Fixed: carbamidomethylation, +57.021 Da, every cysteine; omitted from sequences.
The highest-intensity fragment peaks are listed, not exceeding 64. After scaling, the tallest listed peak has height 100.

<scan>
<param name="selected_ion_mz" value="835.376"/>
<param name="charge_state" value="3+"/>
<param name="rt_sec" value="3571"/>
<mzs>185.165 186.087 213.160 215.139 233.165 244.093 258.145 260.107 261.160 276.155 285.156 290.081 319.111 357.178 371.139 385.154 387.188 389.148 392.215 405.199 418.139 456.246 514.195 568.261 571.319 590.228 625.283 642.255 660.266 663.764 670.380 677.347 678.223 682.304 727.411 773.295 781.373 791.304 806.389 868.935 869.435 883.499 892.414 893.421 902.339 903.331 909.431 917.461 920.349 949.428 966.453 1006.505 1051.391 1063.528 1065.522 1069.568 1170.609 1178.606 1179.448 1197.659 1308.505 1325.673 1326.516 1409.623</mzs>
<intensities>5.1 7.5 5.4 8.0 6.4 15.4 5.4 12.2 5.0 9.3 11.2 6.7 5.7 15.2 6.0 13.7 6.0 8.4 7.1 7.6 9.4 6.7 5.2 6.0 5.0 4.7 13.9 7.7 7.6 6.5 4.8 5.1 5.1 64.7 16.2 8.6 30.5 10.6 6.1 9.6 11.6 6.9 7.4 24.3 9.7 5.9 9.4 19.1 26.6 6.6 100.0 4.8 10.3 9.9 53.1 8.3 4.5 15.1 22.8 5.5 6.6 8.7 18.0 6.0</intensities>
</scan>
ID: ELCEQMEMQFLVGQVGGYEEK
Certainty: 99%
Modified residues: only the fixed ones
Formula: C107H166N26O37S3
Intensity explained: 72%
Bonds covered: 15 of 20
Species: Cupriavidus necator
Annotated peaks: [(966.453, "y9"), (682.304, "y6"), (1065.522, "y10"), (781.373, "y7"), (920.349, "b7"), (1179.448, "b9"), (1326.516, "b10"), (1178.606, "y11"), (625.283, "y5"), (385.154, "b3-18"), (260.107, "internal QM"), (285.156, "internal VGQ"), (791.304, "b6"), (1051.391, "b8"), (902.339, "b7-18"), (418.139, "internal CEQ"), (909.431, "y8"), (276.155, "y2"), (1325.673, "y12"), (773.295, "b6-18"), (389.148, "internal EQM"), (215.139, "a2"), (642.255, "b5-18"), (660.266, "b5"), (405.199, "y3"), (186.087, "internal GQ"), (290.081, "internal CE"), (1308.505, "b10-18"), (949.428, "y9-17"), (233.165, "internal FL-28"), (371.139, "internal EQM-18"), (568.261, "y4"), (387.188, "y3-18"), (258.145, "y2-18"), (213.160, "internal LV"), (514.195, "b4-18"), (185.165, "internal LV-28"), (261.160, "internal FL")]

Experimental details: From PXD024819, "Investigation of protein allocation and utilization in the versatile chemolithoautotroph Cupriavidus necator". Sample species: Cupriavidus necator H16. Sample details: strain: H16 (DSM 428); genome: GCA_000009285.2; material: whole cells; setting: chemostat steady state; medium: minimal medium, ammonium limitation (fructose carbon source); dilution rate: 0.25 per hour. Digestion protease: trypsin. Precursors were fragmented using HCD; instrument: Q Exactive HF.